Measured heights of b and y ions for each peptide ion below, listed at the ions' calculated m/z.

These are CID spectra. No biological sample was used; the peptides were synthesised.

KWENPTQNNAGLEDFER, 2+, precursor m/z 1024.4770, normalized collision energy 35
1490.687 1.00 = y13+
865.405 0.50 = y7+
1164.528 0.46 = y10+
451.230 0.41 = y3+
960.430 0.37 = y16++
1604.730 0.36 = y14+
936.442 0.32 = y8+
1597.724 0.27 = b14+
1050.485 0.27 = y9+
566.257 0.27 = y4+
695.299 0.22 = y5+
1733.773 0.18 = y15+
937.421 0.18 = b16++
998.469 0.17 = b8+
1482.697 0.14 = b13+
1183.549 0.13 = b10+
1393.634 0.13 = y12+
1292.587 0.12 = y11+
808.384 0.12 = y6+
884.426 0.11 = b7+
802.869 0.10 = y14++
444.224 0.10 = b3+
867.390 0.10 = y15++
1112.512 0.10 = b9+
1873.835 0.09 = b16+
745.847 0.08 = y13++
558.267 0.08 = b4+
1353.655 0.08 = b12+
756.367 0.06 = b6+
1240.571 0.05 = b11+
315.182 0.04 = b2+
677.331 0.04 = b12++
697.321 0.04 = y12++
1744.792 0.03 = b15+
655.320 0.03 = b5+
1919.852 0.03 = y16+
872.900 0.02 = b15++
646.797 0.01 = y11++
799.366 0.01 = b14++
592.278 0.01 = b10++
304.162 0.01 = y2+

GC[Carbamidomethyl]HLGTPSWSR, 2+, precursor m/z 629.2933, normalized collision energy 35
790.384 1.00 = y7+
520.767 0.81 = y9++
903.468 0.38 = y8+
468.202 0.36 = b4+
355.118 0.26 = b3+
600.783 0.20 = y10++
733.363 0.18 = y6+
525.224 0.10 = b5+
632.315 0.07 = y5+
1040.527 0.06 = y9+
996.436 0.05 = b9+
262.151 0.04 = y2+
448.230 0.04 = y3+
535.262 0.04 = y4+
218.059 0.04 = b2+
498.721 0.04 = b9++
542.237 0.03 = b10++
1083.468 0.03 = b10+
810.356 0.02 = b8+
452.238 0.02 = y8++
723.324 0.01 = b7+
263.116 0.01 = b5++
362.166 0.01 = b7++
367.185 0.01 = y6++
626.271 0.01 = b6+
175.119 0.01 = y1+
1200.558 0.01 = y10+

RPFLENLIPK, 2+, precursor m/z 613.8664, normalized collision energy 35
983.567 1.00 = b8+
244.166 0.27 = y2+
870.483 0.12 = b7+
435.745 0.06 = b7++
757.399 0.04 = b6+
584.377 0.04 = y5+
643.356 0.03 = b5+
1070.625 0.02 = y9+
492.287 0.01 = b8++
514.314 0.01 = b4+
254.161 0.01 = b2+
357.213 0.01 = y6++
357.250 0.01 = y3+
973.572 0.01 = y8+
379.203 0.01 = b6++
540.814 0.01 = b9++
470.334 0.01 = y4+
713.419 0.01 = y6+
487.289 0.01 = y8++
535.816 0.01 = y9++
826.503 0.01 = y7+
401.230 0.01 = b3+
1080.620 0.01 = b9+
322.182 0.01 = b5++
292.692 0.01 = y5++

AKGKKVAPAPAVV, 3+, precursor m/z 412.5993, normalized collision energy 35
559.856 1.00 = b12++
510.322 0.12 = b11++
118.086 0.01 = y1+
217.155 0.01 = y2+
426.271 0.01 = y9++
426.277 0.01 = b9++
385.245 0.01 = y4+
385.256 0.01 = b4+
342.232 0.01 = b7++
474.803 0.01 = b10++
200.139 0.01 = b2+
518.829 0.01 = y11++
129.084 0.01 = b3++
553.334 0.01 = y6+
390.758 0.01 = b8++
624.372 0.01 = y7+
257.161 0.01 = b3+
257.179 0.01 = b5++
683.456 0.01 = b7+
612.419 0.01 = b6+
288.192 0.01 = y3+
306.713 0.01 = b6++
513.351 0.01 = b5+
490.319 0.01 = y10++
1019.636 0.01 = b11+

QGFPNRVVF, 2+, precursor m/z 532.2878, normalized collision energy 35
449.748 1.00 = b8++
731.420 0.50 = y6+
333.156 0.31 = b3+
898.489 0.17 = b8+
166.086 0.16 = y1+
366.214 0.15 = y6++
799.421 0.13 = b7+
265.155 0.12 = y2+
400.214 0.10 = b7++
439.748 0.08 = y7++
634.367 0.05 = y5+
520.324 0.03 = y4+
878.488 0.03 = y7+
186.087 0.02 = b2+
700.353 0.02 = b6+
468.259 0.02 = y8++
350.680 0.01 = b6++
364.223 0.01 = y3+
430.208 0.01 = b4+
935.510 0.01 = y8+
544.251 0.01 = b5+

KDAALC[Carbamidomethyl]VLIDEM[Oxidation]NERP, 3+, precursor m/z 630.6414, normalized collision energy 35
887.927 1.00 = b15++
809.876 0.20 = b14++
906.362 0.10 = y7+
871.471 0.09 = b8+
492.781 0.09 = b9++
616.303 0.08 = y10++
758.387 0.08 = b7+
499.287 0.08 = b5+
550.294 0.08 = b10++
791.335 0.08 = y6+
515.257 0.07 = y4+
566.769 0.06 = y9++
272.172 0.06 = y2+
436.239 0.05 = b8++
453.685 0.04 = y7++
745.355 0.04 = b13++
881.411 0.04 = y15++
1019.446 0.04 = y8+
984.555 0.04 = b9+
688.333 0.04 = b12++
510.227 0.03 = y8++
662.293 0.03 = y5+
386.203 0.03 = b4+
379.697 0.03 = b7++
659.318 0.02 = b6+
696.318 0.02 = y11++
823.897 0.02 = y14++
401.214 0.02 = y3+
396.171 0.02 = y6++
201.111 0.02 = y3++
1132.530 0.01 = y9+
1099.582 0.01 = b10+
788.379 0.01 = y13++
258.132 0.01 = y4++
244.129 0.01 = b2+
315.166 0.01 = b3+
331.650 0.01 = y5++
330.163 0.01 = b6++
250.147 0.01 = b5++
1228.624 0.01 = b11+
1375.660 0.01 = b12+

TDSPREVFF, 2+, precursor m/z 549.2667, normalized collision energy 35
785.379 1.00 = b7+
313.155 0.88 = y2+
466.727 0.76 = b8++
932.447 0.70 = b8+
881.452 0.50 = y7+
441.229 0.30 = y7++
794.420 0.27 = y6+
166.086 0.26 = y1+
217.082 0.22 = b2+
304.114 0.08 = b3+
393.193 0.04 = b7++
686.310 0.04 = b6+
498.743 0.03 = y8++
401.167 0.03 = b4+
697.367 0.02 = y5+
412.223 0.02 = y3+
397.713 0.01 = y6++
557.268 0.01 = b5+
279.138 0.01 = b5++
996.479 0.01 = y8+